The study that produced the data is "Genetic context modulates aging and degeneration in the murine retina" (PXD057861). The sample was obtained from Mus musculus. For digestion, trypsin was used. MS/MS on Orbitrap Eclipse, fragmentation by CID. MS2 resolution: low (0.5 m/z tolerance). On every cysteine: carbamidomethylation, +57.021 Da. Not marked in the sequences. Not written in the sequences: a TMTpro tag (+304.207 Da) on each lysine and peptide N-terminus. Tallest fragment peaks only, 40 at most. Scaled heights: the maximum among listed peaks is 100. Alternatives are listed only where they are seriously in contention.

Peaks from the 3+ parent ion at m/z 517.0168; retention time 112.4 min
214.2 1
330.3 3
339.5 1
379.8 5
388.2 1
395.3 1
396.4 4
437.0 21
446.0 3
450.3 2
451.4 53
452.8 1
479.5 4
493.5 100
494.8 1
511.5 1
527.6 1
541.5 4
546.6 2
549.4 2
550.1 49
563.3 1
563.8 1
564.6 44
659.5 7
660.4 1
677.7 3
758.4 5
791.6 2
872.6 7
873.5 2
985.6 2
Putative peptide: QLIVNLLK [0.99]
Modifications: only the fixed ones
Formula: C60[13C]14H131N13[15N]4O17
Monoisotopic mass: 1548.0260 Da
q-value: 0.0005
Protein match: L-lactate dehydrogenase A chain (Ldha, P06151)
Protein positions: 7-14
Species: Mus musculus
Peptide ends: one end was not made by the enzyme
Ion assignments:
214.2 1 ?
330.3 3 ?
339.5 1 ?
379.8 5 b4++
388.2 1 ?
395.3 1 ?
396.4 4 y4++
437.0 21 b5++
446.0 3 y5++
450.3 2 ?
451.4 53 y1+
452.8 1 ?
479.5 4 ?
493.5 100 b6++
494.8 1 ?
511.5 1 ?
527.6 1 ?
541.5 4 ?
546.6 2 ?
549.4 2 ?
550.1 49 b7++
563.3 1 ?
563.8 1 ?
564.6 44 y2+
659.5 7 ?
660.4 1 ?
677.7 3 y3+
758.4 5 b4+
791.6 2 y4+
872.6 7 b5+
873.5 2 b5+ M+1
985.6 2 b6+